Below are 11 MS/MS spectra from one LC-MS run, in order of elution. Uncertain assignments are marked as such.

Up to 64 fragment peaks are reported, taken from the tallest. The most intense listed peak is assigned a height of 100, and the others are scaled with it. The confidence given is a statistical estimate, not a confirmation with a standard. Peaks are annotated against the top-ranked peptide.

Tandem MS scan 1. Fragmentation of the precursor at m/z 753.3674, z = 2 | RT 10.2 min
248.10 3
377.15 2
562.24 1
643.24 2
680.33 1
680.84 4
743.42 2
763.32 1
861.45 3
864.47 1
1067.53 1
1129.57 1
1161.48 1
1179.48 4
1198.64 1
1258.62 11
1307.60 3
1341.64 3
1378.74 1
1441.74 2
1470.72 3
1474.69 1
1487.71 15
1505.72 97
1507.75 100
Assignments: 1505.72 (prec); 1258.62 (b12); 1179.48 (y11); 1307.60 (y12); 1341.64 (b13-18); 743.42 (b7); 562.24 (y5); 680.33 (b13^2); 1161.48 (y11-18); 1129.57 (b11); 763.32 (y7)
Proposed peptides:
1. VVKPATM(ox)SNNAETQ (confidence 0.90)
Mass error: +0.7 ppm
Matched intensity: 48%
Species: Staphylococcus aureus
Residues whose order the peaks leave open: P4-M7, S8-N9, N10-A11

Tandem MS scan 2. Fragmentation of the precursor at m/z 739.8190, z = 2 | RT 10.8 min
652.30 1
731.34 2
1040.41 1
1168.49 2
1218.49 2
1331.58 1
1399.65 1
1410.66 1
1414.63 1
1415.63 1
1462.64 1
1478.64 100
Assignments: 1478.64 (prec); 1168.49 (y9); 1218.49 (b9); 1331.58 (b10); 1040.41 (y8)
Proposed peptides:
1. YFKHNDM(ox)EHLE (confidence 0.90)
Mass error: -4.2 ppm
Matched intensity: 92%
Species: Caenorhabditis elegans
Residues whose order the peaks leave open: Y1-F2, H4-H9

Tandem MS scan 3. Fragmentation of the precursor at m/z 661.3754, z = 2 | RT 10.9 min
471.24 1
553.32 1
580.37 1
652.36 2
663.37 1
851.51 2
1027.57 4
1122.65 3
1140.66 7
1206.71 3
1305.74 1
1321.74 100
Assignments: 1140.66 (b11); 1027.57 (b10); 1206.71 (y11); 1122.65 (b11-18); 851.51 (y7)
Proposed peptides:
1. DGAKVTAKQKLY (confidence 0.85)
2. something else (confidence 0.15)
Mass error: -3.0 ppm
Matched intensity: 15%
Species: Caenorhabditis elegans
Residues whose order the peaks leave open: G2-V5, T6-K10

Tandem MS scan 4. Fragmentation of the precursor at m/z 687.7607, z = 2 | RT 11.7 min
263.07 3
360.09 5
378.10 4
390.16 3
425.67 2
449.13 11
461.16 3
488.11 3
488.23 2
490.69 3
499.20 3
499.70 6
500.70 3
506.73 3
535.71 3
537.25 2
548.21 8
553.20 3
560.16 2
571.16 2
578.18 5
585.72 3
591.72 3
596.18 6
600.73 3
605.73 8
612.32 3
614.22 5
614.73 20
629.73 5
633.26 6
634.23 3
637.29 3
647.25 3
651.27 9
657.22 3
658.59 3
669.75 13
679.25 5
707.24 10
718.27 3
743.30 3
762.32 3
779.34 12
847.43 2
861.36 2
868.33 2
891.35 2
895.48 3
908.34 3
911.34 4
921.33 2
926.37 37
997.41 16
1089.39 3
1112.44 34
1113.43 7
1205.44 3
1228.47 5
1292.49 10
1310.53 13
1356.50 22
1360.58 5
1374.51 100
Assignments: 1374.51 (prec); 926.37 (b7); 1112.44 (b9); 997.41 (b8); 779.34 (b6); 651.27 (b5); 605.73 (b10-17^2); 548.21 (b9-17^2); 596.18 (y5); 633.26 (b5-18); 679.25 (prec-17^2); 578.18 (y5-18); 614.22 (b10^2); 1089.39 (y9); 490.69 (b8-17^2)
Proposed peptides:
1. (ac)-QDHLDQM(ox)ADDE (confidence 0.85)
2. something else (confidence 0.15)
Mass error: +2.0 ppm
Matched intensity: 52%
Species: Caenorhabditis elegans
Residues whose order the peaks leave open: Q1-D2, H3-D5

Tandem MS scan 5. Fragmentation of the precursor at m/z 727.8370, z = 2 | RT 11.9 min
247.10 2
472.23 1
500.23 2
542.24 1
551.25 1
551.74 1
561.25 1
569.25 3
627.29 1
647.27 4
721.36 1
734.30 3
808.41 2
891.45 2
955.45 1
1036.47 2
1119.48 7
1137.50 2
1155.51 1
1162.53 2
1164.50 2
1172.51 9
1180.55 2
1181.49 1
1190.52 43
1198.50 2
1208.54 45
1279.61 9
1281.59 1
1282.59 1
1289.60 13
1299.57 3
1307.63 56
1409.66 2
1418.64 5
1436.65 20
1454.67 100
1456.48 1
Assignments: 1454.67 (prec); 1307.63 (b12); 1208.54 (b11); 1190.52 (b11-18); 1289.60 (b12-18); 1279.61 (a12); 1119.48 (b10-18); 647.27 (b5); 569.25 (b10^2); 734.30 (b6); 1299.57 (y12); 808.41 (y8); 1198.50 (y11); 500.23 (b4); 1036.47 (b9); 1137.50 (b10); 1181.49 (y11-17); 721.36 (y7); 542.24 (y10^2); 955.45 (y9)
Proposed peptides:
1. (ac)-LTDQM(ox)SKSSTAVE (confidence 0.85)
2. something else (confidence 0.15)
Mass error: -0.8 ppm
Matched intensity: 85%
Species: Caenorhabditis elegans
Residues whose order the peaks leave open: K7-S9

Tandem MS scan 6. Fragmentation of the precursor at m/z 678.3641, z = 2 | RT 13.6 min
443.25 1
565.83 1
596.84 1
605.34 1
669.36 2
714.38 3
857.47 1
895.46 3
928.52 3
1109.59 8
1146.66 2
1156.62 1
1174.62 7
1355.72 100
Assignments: 1355.72 (prec); 1109.59 (y10); 895.46 (y8); 669.36 (prec-18^2); 1156.62 (b11-18)
Proposed peptides:
1. FVTIKKDVDGAY (confidence 0.60)
2. something else (confidence 0.40)

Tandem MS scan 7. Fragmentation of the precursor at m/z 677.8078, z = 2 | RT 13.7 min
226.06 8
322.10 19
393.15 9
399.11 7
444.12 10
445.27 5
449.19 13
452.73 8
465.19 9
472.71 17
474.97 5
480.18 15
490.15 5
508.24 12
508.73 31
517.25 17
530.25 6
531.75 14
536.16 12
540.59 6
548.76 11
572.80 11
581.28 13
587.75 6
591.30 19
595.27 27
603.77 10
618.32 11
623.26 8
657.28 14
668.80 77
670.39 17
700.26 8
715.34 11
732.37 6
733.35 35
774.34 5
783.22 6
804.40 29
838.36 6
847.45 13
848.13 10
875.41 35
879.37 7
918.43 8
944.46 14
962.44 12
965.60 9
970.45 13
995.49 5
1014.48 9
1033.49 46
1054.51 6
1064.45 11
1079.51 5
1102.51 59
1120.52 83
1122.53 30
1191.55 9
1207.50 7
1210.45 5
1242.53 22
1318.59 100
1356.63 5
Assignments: 1120.52 (b12); 668.80 (prec-18^2); 1102.51 (b12-18); 1033.49 (b11); 733.35 (b7); 517.25 (b11^2); 715.34 (b7-18); 879.37 (y10)
Proposed peptides:
1. (ac)-KASFDAAAASASSE (confidence 0.25)
2. something else (confidence 0.75)

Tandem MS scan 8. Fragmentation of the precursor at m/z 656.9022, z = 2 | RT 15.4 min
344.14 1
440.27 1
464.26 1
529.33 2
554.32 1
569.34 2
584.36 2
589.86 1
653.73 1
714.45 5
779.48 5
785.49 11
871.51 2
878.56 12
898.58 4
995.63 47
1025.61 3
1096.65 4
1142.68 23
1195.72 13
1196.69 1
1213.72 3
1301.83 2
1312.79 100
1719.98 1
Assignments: 1312.79 (prec); 995.63 (y10); 1142.68 (y11); 1195.72 (b12); 785.49 (y8); 714.45 (y7); 1096.65 (b11); 898.58 (y9); 1213.72 (y12); 871.51 (b9); 529.33 (y5); 1196.69 (y12-17); 589.86 (b12-17^2)
Proposed peptides:
1. VAFPIAGKSPKVV (confidence 0.99)
Mass error: -1.2 ppm
Matched intensity: 87%
Species: Caenorhabditis elegans
Residues whose order the peaks leave open: G7-K8, P10-K11

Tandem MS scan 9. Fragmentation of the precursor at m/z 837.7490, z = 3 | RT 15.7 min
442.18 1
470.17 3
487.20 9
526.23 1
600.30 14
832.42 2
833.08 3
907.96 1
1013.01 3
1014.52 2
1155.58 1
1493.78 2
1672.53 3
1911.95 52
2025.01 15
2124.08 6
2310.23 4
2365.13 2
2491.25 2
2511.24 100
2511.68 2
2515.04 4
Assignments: 2511.24 (prec); 1911.95 (y18); 2025.01 (y19); 600.30 (b6); 2124.08 (y20); 1013.01 (y19^2)
Proposed peptides:
1. DSANVIPNQGVDDVNKDAAKQLAE (confidence 0.60)
2. something else (confidence 0.40)

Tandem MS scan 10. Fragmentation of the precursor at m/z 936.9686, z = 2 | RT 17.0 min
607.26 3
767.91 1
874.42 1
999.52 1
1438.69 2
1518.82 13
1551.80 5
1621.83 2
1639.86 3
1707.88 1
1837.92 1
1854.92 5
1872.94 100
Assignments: 1872.94 (prec); 1551.80 (b16); 607.26 (y6); 1621.83 (b17-17); 999.52 (b10); 874.42 (y9); 767.91 (b16-17^2); 1707.88 (b18-18)
Proposed peptides:
1. ITSANIRGADGPLGDLSSE (confidence 0.60)
2. something else (confidence 0.40)

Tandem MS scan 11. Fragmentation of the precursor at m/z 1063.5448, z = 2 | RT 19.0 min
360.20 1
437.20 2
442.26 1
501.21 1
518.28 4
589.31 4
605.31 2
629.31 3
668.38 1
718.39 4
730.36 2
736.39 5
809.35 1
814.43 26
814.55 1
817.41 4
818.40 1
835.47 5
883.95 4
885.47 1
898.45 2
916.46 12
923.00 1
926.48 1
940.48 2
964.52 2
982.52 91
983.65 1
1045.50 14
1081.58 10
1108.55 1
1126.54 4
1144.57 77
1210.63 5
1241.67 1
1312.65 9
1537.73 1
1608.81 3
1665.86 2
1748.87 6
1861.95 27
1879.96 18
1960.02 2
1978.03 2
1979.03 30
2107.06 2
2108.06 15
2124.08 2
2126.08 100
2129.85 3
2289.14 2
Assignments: 2126.08 (prec); 982.52 (y10); 1144.57 (b10); 1979.03 (b19); 1861.95 (b18-18); 814.43 (y8); 1879.96 (b18); 1045.50 (b9); 916.46 (b8); 1081.58 (y11); 1312.65 (b12); 1748.87 (b17-18); 1210.63 (y12); 883.95 (b17^2); 518.28 (y5); 589.31 (y6); 629.31 (b5); 1608.81 (b15); 730.36 (b6); 964.52 (y10-18); 940.48 (b18^2); 898.45 (b8-18); 885.47 (y9)
Proposed peptides:
1. (ac)-IETDKTSVEVPAPQAGTIVE (confidence 0.60)
2. something else (confidence 0.40)

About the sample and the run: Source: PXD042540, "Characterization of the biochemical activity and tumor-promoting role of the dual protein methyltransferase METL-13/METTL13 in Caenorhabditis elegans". Species: Caenorhabditis elegans. The proteins were cleaved with Glu-C.